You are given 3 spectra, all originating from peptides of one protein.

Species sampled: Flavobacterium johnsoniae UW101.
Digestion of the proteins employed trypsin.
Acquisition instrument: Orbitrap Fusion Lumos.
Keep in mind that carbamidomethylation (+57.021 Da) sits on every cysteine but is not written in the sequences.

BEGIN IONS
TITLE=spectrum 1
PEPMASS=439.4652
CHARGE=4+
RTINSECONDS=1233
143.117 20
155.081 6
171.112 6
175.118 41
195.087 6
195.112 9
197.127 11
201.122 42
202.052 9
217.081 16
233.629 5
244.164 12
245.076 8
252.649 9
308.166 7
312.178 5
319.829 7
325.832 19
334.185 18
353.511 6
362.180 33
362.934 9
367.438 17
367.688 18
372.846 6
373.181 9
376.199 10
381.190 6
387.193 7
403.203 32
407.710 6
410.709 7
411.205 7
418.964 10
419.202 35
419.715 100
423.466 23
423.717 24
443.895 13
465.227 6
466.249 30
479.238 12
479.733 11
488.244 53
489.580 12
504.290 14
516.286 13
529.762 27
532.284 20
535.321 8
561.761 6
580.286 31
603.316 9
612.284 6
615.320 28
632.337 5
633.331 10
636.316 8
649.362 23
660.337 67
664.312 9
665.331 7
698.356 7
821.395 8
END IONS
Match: (-17.03)-QLHGLTM(+15.99)HSERPGHR (prob. 0.99)
Peaks accounted for: y7(2+) (419.715), y8(2+) (488.244), y1 (175.118), b4 (419.202), b3 (362.180), y10-CH4SO(2+) (580.286), y4 (466.249), b6-H2O (615.320), y9-CH4SO(2+) (529.762), p-CH4SO(4+) isotope (423.717), p-CH4SO(4+) (423.466), internal-GL-CO (143.117), b5 (532.284), y8(3+) (325.832), a3 (334.185), y6-NH3(2+) (367.688), internal-SE (217.081), a5 (504.290), y8-H2O(2+) (479.238), y8-NH3(2+) (479.733), a2 (197.127), b6 (633.331), y6(2+) (376.199), internal-SER (373.181), y7-NH3 (821.395), b6-H2O(2+) (308.166), y7-NH3(2+) (411.205), y7-H2O(2+) (410.709), y12(3+) (465.227), internal-HG (195.087), internal-PG (155.081), y10(2+) (612.284), y9(2+) (561.761), internal-GL (171.112), y2 (312.178), y4(2+) (233.629)

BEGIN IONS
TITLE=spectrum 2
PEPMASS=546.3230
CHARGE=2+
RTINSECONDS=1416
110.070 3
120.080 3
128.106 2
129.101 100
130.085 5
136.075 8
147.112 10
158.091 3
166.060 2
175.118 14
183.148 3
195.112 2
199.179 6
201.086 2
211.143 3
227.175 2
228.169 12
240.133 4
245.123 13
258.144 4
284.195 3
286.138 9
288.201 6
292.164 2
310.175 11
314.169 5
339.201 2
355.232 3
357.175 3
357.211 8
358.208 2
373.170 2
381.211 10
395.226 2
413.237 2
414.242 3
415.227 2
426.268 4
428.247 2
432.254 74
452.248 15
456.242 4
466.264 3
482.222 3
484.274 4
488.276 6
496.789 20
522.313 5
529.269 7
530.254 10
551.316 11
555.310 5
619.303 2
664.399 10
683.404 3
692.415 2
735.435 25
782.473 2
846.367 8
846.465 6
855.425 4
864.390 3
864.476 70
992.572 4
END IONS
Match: VKEALVAAYK (prob. 0.99)
Peaks accounted for: y1-H2O (129.101), y8 (864.476), y7 (735.435), y9(2+) (496.789), y4 (452.248), b2 (228.169), y5 (551.316), y2 (310.175), y1 (147.112), y3 (381.211), y6 (664.399), b3 (357.211), immonium Y (136.075), y9-NH3(2+) (488.276), y8-H2O (846.465), y1-NH3 (130.085), internal-EAL (314.169), internal-KE-H2O (240.133), internal-KE (258.144), y9 (992.572), internal-ALV (284.195), internal-ALVA (355.232), b2-NH3 (211.143), b3-H2O (339.201), b4 (428.247), internal-EALV (413.237), internal-EA (201.086), y2-H2O (292.164), b8 (782.473)

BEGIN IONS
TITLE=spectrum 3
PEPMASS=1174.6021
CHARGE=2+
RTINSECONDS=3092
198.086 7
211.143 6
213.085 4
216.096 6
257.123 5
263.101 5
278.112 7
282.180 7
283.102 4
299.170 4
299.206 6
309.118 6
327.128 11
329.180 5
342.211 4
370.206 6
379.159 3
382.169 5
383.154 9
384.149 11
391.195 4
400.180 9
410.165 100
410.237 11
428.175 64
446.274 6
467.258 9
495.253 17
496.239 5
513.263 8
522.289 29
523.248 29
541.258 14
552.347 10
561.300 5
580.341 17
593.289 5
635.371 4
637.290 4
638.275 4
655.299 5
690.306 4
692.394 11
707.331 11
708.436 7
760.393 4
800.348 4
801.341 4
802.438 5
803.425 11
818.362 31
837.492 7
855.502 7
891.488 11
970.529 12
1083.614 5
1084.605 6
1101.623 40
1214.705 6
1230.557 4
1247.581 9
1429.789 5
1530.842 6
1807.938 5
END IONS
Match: (-17.03)-QTNTINYTTNLPLAQGIKFDL (prob. 0.99)
Peaks accounted for: b4-H2O (410.165), b4 (428.175), y10 (1101.623), b7 (818.362), y4 (522.289), b5-H2O (523.248), internal-PLAQGI (580.341), b5 (541.258), internal-PLAQ (410.237), y6 (692.394), y7-NH3 (803.425), y8 (891.488), b3 (327.128), a4 (400.180), internal-PLAQG (467.258), b11 (1247.581), a5 (513.263), internal-NY (278.112), internal-TN-H2O (198.086), internal-PLA (282.180), y14 (1530.842), internal-TN (216.096), y11 (1214.705), b3-H2O (309.118), internal-GIK (299.206), internal-GIKF (446.274), internal-LP (211.143), internal-LAQG (370.206), y10-NH3 (1084.605), internal-NTI (329.180), y7-H2O (802.438), y16 (1807.938), internal-FD (263.101), internal-AQG (257.123), y10-H2O (1083.614), y13 (1429.789), b6 (655.299), b11-NH3 (1230.557), b6-H2O (637.290), internal-INY (391.195), internal-QGI (299.170), b7-NH3 (801.341), b2 (213.085), y5 (635.371), b6-NH3 (638.275), b7-H2O (800.348), internal-NYT (379.159)

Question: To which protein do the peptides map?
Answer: aldehyde dehydrogenase (NAD(+)) (Fjoh_1225, A5FKL2).

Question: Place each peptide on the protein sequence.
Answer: QLHGLTMHSERPGHR (136-150), VKEALVAAYK (319-328), QTNTINYTTNLPLAQGIKFDL (497-517).

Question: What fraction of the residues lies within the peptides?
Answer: 46 of 517 residues covered (9%).